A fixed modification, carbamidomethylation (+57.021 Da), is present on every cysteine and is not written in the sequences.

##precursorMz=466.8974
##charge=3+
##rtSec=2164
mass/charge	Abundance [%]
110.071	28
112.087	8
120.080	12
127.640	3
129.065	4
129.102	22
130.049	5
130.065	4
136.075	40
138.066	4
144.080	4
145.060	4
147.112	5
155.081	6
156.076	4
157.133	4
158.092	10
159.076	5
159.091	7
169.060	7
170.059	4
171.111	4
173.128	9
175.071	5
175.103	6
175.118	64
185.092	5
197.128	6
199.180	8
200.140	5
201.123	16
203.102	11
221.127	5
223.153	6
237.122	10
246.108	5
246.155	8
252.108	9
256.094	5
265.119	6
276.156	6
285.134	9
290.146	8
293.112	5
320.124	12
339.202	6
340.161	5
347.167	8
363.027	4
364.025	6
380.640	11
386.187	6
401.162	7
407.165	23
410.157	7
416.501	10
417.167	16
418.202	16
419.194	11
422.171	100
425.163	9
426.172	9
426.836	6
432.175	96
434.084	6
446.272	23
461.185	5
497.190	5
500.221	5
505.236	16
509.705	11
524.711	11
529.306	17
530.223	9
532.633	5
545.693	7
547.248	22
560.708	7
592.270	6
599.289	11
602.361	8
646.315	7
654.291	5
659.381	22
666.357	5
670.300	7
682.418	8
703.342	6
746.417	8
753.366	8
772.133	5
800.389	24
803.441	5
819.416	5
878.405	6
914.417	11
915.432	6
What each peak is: y1 175.118 | y2 290.146 | y3 419.194 | y4 547.248 | y5 646.315 | y6 703.342 | y7 800.389 | y8 914.417 | b2 201.123 | b5 599.289 | b7 753.366 | y1-NH3 158.092 | y4-NH3 530.223 | y4-H2O(2+) 265.119 | b6-NH3(2+) 340.161 | b8-NH3(2+) 418.202 | a2 173.128 | internal TFHN 500.221 | imm. H 110.071 | imm. R-NH3 112.087 | imm. F 120.080
Candidates: {"VTFHNPGVQEDR": "high, 99%"}
Mods: none | Calculated monoisotopic mass: 1397.6688 Da | Bond coverage: 9 of 11 | Precursor neutral mass: 1397.670 Da | Stretches of unproven order: V1-T2, F3-H4

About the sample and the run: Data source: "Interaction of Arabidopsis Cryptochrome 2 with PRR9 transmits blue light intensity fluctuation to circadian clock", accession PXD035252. The origin of the sample is Arabidopsis thaliana. Proteins were cut into peptides with trypsin. Run on Orbitrap Fusion Lumos, fragmented with HCD.